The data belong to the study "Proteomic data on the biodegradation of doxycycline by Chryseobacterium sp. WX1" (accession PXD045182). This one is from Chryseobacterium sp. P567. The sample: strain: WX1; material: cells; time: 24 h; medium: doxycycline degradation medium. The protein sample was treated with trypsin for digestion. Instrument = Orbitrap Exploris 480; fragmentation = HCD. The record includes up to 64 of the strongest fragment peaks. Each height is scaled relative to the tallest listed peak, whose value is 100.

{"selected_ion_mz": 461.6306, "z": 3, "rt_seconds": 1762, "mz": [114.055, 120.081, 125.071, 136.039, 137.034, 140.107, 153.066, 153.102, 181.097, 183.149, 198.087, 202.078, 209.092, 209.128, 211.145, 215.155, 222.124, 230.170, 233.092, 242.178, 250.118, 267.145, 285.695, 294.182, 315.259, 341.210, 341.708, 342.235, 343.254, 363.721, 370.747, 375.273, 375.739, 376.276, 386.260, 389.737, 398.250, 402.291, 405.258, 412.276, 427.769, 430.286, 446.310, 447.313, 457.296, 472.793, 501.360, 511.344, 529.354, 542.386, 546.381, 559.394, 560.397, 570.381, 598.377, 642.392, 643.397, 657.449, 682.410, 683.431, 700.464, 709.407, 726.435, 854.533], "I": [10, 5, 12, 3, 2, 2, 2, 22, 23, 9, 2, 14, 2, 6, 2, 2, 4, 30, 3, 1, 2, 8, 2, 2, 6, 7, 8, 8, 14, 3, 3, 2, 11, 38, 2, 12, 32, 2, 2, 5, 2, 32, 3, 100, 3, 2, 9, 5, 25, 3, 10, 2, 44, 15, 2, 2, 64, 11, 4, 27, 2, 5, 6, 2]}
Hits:
- (+229.16)-ISVNT(-18.01)PIAK(+229.16), 90%
Elemental formula: C58[13C]8H113N13[15N]2O16; Theoretical neutral mass: 1381.8699 Da; Mass error: +0.1 ppm; Share of listed intensity explained: 66%; Bonds covered: 8 of 8; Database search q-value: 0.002; Observed mass: 1381.870 Da
Peak assignments: y2 = 447.31 | b4 = 643.40 | y3 = 560.40 | y1 = 376.28 | b2 = 430.29 | intact tag = 230.17 | b3 = 529.35 | int T(-18.01)P = 181.10 | int T(-18.01)P-CO = 153.10 | b1 = 343.25 | y4 = 657.45 | a3 = 501.36 | int PI-CO = 183.15 | a1 = 315.26 | b5 = 726.44 | b3-H2O = 511.34 | b2-H2O = 412.28 | b5-NH3 = 709.41 | y3-H2O = 542.39 | y5^2 = 370.75 | a2 = 402.29 | int T(-18.01)PI = 294.18 | int PI = 211.15 | y6 = 854.53 | y6^2 = 427.77 | int NT(-18.01) = 198.09